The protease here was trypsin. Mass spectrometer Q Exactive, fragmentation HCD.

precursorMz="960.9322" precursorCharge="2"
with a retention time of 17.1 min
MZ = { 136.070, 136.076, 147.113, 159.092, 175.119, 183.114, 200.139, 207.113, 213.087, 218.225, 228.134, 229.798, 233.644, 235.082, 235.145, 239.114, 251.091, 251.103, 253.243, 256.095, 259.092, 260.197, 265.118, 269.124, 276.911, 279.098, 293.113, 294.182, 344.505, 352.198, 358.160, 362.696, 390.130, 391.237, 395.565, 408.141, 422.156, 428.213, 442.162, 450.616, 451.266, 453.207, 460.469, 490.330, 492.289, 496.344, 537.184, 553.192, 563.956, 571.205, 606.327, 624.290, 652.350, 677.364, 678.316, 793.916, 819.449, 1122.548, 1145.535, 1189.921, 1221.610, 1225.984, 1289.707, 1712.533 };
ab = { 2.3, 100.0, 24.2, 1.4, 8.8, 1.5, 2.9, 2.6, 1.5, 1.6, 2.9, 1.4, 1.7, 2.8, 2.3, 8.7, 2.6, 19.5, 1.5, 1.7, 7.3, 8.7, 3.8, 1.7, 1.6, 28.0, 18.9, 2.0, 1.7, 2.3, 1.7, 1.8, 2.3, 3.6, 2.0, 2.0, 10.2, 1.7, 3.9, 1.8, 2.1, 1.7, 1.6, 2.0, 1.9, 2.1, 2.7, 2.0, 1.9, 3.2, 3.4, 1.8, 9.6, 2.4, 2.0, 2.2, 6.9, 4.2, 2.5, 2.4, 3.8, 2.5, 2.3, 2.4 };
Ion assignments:
- y1+ +K, 147.113
- y2+ +I, 260.197
- y3+ +M, 391.237
- y4+ +T, 492.289
- y5+ +N, 606.327
- y6+ +A, 677.364
- y10+, 1122.548
- y11+ +V, 1221.610
- b2+ +YD, 279.098
- b3+ +Y, 442.162
- b4+ +E, 571.205
- b4-H2O+, 553.192
- a2+, 251.103
- int. KA, 200.139
- int. EE, 259.092
- int. YE-CO, 265.118
- int. YE, 293.113
- int. EEV, 358.160
- int. DYE-H2O, 390.130
- int. DYE, 408.141
- int. YEE, 422.156
- int. DYEE, 537.184
- immonium Y, 136.076
Best candidate: YDYEEVDSDKANTMIK
Confidence: 0.99
Chemical formula: C82H125N19O32S; Error: +2.1 ppm; Bond coverage: 11 of 15; Stretches of unproven order: Y1-D2, D7-K10